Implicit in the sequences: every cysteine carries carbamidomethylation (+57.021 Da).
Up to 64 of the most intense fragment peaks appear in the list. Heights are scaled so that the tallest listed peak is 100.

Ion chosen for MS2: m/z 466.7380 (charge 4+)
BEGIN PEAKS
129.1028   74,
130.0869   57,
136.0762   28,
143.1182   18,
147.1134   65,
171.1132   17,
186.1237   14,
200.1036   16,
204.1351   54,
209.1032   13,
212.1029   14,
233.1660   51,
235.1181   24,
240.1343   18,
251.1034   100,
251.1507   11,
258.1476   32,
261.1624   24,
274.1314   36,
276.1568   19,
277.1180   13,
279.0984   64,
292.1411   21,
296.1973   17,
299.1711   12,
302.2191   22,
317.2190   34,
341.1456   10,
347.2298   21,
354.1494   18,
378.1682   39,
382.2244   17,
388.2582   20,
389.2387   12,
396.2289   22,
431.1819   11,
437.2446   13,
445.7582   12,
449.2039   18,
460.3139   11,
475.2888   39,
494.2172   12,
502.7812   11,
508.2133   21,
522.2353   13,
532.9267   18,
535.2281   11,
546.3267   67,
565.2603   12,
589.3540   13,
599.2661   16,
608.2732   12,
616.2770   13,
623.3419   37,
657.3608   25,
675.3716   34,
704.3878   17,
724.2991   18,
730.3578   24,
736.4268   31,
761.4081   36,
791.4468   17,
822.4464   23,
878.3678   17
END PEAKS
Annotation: 147.1134 y1, 276.1568 y2, 389.2387 y3, 623.3419 y5, 736.4268 y6, 437.2446 y7++, 730.3578 y13++, 532.9267 y14+++, 171.1132 b2, 129.1028 y1-H2O, 130.0869 y1-NH3, 258.1476 y2-H2O, 143.1182 a2, 292.1411 int. GPH
Best hit: LGPHAGDVEDHLSFLEK
Estimated probability: 99%
Modifications: none | Elemental formula: C83H126N22O27 | Calculated mass: 1862.9163 Da | Precursor error: +3.5 ppm | Share of listed intensity explained: 27% | Backbone bonds with an ion: 9 of 16 | Order not fixed by the main ion series: L1-G2, A5-D10, S13-F14

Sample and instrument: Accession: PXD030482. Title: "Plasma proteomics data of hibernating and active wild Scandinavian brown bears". The sample was sourced from Ursus arctos arctos. Recorded for this sample: material: blood plasma (EDTA); extract: 50K MWCO filter permeate. Protease for the digest: trypsin. MS2 spectra: HCD, acquired on Q Exactive HF.